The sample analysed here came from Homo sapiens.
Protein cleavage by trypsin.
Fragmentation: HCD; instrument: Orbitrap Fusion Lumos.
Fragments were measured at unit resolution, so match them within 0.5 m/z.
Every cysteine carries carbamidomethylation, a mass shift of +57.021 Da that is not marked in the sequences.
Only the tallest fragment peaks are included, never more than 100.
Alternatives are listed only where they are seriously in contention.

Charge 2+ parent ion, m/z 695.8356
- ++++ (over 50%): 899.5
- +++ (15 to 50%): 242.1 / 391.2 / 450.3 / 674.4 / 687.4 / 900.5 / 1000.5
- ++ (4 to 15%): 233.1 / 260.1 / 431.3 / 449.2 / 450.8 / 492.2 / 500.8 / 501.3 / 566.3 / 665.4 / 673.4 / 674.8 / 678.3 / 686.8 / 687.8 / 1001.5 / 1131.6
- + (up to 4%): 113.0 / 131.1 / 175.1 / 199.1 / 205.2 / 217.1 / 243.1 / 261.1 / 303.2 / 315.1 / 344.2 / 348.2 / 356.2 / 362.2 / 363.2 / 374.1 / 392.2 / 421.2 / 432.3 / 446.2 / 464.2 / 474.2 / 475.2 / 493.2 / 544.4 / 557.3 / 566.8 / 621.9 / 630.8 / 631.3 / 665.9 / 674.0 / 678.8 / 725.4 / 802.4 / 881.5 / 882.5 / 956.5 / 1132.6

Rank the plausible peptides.
[Carbamyl]-SEMTPEELQKR
Match probability: 90%
Not ruled out: -

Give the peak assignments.
- 899.5: y_7
- 900.5: y_7 isotope
- 450.3: y_7^2+
- 1000.5: y_8
- 391.2: b_3
- 242.1: b_2-18
- 492.2: b_4
- 500.8: y_8^2+
- 686.8: p-18^2+
- 260.1: b_2
- 1001.5: y_8 isotope
- 566.3: y_9^2+
- 1131.6: y_9
- 673.4: y_5
- 431.3: y_3
- 630.8: y_10^2+
- 363.2: a_3
- 544.4: y_4
- 1132.6: y_9 isotope
- 802.4: y_6
- 175.1: y_1
- 303.2: y_2
- 621.9: y_10-18^2+
- 464.2: a_4
- 882.5: y_7-17
- 493.2: b_4 isotope
- 474.2: b_4-18
- 392.2: b_3 isotope
- 131.1: b_1
- 432.3: y_3 isotope

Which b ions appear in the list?
b1, b2, b3 and b4.

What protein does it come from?
Small nuclear ribonucleoprotein Sm D2 (SNRPD2, P62316), residues 9 to 19.

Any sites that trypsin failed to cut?
The enzyme failed to cut after K10, giving a count of 1.